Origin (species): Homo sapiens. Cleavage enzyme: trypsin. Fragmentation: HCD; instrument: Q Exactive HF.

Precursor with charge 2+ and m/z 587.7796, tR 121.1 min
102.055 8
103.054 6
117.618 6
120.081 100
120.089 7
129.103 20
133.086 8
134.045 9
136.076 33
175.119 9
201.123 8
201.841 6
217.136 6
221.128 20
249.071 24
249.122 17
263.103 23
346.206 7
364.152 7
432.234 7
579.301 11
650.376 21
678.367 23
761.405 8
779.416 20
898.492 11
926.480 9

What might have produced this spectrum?
RGFAFVTFDD
Certainty: confident, 99%

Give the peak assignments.
134.05: y1+, 249.07: y2+, 432.23: b4+, 579.30: b5+, 678.37: b6+, 779.42: b7+, 926.48: b8+, 761.41: b7-H2O+, 650.38: a6+, 898.49: a8+, 201.12: VT internal, 221.13: TF-CO internal, 249.12: TF internal, 263.10: FD internal, 364.15: TFD internal, 120.08: immonium F